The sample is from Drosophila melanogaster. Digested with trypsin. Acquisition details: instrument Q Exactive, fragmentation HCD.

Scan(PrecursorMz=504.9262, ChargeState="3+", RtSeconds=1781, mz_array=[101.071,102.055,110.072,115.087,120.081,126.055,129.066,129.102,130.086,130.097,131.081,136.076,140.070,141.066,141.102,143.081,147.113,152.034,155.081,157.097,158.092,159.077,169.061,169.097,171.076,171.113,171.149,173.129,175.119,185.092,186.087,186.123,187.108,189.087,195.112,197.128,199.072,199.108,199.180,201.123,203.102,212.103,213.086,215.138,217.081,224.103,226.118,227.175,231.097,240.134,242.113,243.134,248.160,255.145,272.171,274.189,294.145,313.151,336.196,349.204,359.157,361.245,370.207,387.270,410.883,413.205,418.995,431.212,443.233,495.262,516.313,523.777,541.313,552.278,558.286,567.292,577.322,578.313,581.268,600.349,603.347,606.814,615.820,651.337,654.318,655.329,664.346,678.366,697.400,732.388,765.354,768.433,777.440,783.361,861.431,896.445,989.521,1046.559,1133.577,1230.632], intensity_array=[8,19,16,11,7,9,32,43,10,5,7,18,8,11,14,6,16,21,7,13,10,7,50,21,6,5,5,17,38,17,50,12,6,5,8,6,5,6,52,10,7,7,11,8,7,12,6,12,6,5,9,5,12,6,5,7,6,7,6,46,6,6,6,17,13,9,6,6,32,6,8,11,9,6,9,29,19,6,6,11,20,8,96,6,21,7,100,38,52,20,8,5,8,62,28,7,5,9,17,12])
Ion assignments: 175.119 [y1 +R], 274.189 [y2 +V], 387.270 [y3 +L], 516.313 [y4 +E], 603.347 [y5 +S], 732.388 [y6 +E], 861.431 [y7 +E], 989.521 [y8 +K], 495.262 [y8 2+], 523.777 [y9 2+ +G], 1133.577 [y10 +S], 567.292 [y10 2+], 1230.632 [y11 +P], 615.820 [y11 2+], 410.883 [y11 3+], 664.346 [y12 2+ +P], 443.233 [y12 3+], 186.087 [b2 +GQ], 558.286 [y10-H2O 2+], 606.814 [y11-H2O 2+], 169.061 [b2-NH3], 158.092 [a2], 255.145 [a3], 224.103 [internal PSG-H2O], 242.113 [internal PSG], 370.207 [internal PSGK], 101.071 [Imm-Q], 102.055 [Imm-E]
Top candidate: GQPPSGKEESELVR - very strong, 99%
Mods: none
Chemical formula: C63H105N19O24
Monoisotopic mass: 1511.7580 Da
Matched intensity: 42%
Neutral mass: 1511.757 Da